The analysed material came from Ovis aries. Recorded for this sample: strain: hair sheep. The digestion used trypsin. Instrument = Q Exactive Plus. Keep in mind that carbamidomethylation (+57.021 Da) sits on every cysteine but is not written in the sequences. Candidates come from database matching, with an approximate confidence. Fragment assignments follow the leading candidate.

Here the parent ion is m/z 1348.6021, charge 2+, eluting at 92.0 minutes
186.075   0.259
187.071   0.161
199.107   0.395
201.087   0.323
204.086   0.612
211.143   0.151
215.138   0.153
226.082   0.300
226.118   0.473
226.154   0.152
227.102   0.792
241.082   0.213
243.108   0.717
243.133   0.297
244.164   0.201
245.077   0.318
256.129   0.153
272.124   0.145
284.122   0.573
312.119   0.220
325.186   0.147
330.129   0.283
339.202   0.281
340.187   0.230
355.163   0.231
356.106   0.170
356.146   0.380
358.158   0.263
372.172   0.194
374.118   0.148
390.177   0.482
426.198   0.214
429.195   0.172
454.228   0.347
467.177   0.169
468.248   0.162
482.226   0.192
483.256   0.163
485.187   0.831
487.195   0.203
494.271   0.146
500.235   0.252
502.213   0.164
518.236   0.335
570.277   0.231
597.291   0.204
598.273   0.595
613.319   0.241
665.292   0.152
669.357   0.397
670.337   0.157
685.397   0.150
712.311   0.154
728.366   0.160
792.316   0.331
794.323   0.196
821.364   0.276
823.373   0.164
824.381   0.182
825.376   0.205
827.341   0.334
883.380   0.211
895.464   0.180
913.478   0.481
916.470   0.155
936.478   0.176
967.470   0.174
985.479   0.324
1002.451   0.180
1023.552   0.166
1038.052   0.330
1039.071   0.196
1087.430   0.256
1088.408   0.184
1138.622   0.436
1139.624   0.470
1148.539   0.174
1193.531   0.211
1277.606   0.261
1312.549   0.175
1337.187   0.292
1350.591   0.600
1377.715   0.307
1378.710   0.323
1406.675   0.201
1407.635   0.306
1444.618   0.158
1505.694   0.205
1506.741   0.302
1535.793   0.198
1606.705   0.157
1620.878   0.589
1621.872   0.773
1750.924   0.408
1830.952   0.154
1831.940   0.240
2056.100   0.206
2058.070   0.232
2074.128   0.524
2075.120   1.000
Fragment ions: 187.071 -> y2-H2O, 245.077 -> b2, 358.158 -> b3, 429.195 -> b4, 482.226 -> b5-H2O, 500.235 -> b5, 613.319 -> b6, 967.470 -> b9-H2O, 985.479 -> b9, 1148.539 -> b10, 1505.694 -> b13
Candidate: EDLAALEKDYEEVGVDSVEAEAEEG
Estimated probability: 90%
Elemental formula: C113H174N26O50 | Calculated mass: 2695.1872 Da | Precursor error: +0.9 ppm | Bond coverage: 8 of 24 | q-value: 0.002 | Measured neutral mass: 2695.190 Da | Peptide ends: one end was not made by the enzyme